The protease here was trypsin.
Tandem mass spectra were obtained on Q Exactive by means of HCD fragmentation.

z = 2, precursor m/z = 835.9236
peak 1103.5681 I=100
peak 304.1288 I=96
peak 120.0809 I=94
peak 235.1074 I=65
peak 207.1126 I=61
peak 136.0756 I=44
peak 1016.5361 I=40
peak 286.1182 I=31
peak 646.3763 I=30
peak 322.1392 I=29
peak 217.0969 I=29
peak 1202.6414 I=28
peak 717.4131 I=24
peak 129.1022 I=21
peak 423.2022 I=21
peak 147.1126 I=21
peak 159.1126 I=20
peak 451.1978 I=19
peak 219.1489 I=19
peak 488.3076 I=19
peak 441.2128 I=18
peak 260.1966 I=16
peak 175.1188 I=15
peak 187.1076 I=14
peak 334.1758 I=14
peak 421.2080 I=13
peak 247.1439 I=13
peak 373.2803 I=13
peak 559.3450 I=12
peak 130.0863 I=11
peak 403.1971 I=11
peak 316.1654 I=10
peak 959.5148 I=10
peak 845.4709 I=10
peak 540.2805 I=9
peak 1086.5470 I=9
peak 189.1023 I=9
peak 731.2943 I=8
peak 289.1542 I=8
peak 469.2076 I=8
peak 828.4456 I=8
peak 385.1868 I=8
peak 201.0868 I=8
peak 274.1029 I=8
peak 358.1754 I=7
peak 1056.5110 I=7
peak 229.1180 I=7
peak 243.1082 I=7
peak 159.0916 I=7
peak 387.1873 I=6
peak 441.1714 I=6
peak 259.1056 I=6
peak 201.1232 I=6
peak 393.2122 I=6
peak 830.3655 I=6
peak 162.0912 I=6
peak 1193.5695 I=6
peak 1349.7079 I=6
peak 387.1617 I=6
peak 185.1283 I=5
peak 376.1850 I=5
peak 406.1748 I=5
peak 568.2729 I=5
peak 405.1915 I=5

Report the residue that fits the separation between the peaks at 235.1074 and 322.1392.
Measured gap 87.0318 versus residue mass 87.0320: a match to serine (S).

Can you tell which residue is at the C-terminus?
Lysine, K.

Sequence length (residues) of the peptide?
A total of 16 residues.

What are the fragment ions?
mz,ion
147.1126,y1 +K
260.1966,y2 +L
373.2803,y3 +L
488.3076,y4 +D
559.3450,y5 +A
646.3763,y6 +S
717.4131,y7 +A
845.4709,y8 +Q
959.5148,y9 +N
1016.5361,y10 +G
1103.5681,y11 +S
1202.6414,y12 +V
1349.7079,y13 +F
235.1074,b2 +FS
322.1392,b3 +S
469.2076,b4 +F
568.2729,b5 +V
129.1022,y1-H2O
130.0863,y1-NH3
828.4456,y8-NH3
1086.5470,y11-NH3
217.0969,b2-H2O
304.1288,b3-H2O
451.1978,b4-H2O
207.1126,a2
441.2128,a4
540.2805,a5
159.1126,int VS-CO
187.1076,int VS
201.1232,int DL-CO
219.1489,int FV-CO
229.1180,int DL
243.1082,int NQ
247.1439,int FV
259.1056,int SGN
274.1029,int SAD
316.1654,int SFV-H2O
334.1758,int SFV
387.1617,int SGNQ
387.1873,int SADL
421.2080,int SSFV
120.0809,imm(F)

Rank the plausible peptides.
* FSSFVSGNQASADLLK, almost certain